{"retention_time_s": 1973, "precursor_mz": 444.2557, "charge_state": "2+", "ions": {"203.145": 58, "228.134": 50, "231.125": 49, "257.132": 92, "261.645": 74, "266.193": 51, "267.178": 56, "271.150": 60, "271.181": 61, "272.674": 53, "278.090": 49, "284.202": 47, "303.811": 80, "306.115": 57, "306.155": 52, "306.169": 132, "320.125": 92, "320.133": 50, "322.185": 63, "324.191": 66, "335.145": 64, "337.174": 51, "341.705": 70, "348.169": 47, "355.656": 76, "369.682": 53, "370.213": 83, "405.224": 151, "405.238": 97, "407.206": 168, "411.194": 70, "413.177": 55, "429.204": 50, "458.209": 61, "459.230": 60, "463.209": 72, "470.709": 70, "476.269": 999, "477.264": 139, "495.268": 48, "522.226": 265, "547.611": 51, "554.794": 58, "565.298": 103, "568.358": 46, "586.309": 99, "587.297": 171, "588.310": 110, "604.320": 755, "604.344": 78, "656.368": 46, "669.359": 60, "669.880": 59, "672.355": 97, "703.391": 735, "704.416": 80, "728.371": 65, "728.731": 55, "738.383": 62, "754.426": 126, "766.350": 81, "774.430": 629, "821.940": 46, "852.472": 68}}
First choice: LAVQAVMR
Confidence: confident, 99%
Modified residues: none; Formula: C38H70N12O10S; Monoisotopic mass: 886.5059 Da; Mass error: -10.1 ppm; Bonds covered: 6 of 7; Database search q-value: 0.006; Precursor neutral mass: 886.497 Da; Order taken from the database: M7-R8
Fragment matches: int. VQ at 228.134; b3 at 284.202; y2 at 306.155; y3 at 405.224; y4-NH3 at 459.230; y4 at 476.269; y5-NH3 at 587.297; y5 at 604.320; y6 at 703.391; y7 at 774.430

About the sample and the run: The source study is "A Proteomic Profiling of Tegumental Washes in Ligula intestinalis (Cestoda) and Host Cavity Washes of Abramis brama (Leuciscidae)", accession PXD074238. Conditions of this sample: extract: PBS wash with protease inhibitors. The digest was prepared with trypsin. Instrument: timsTOF Pro.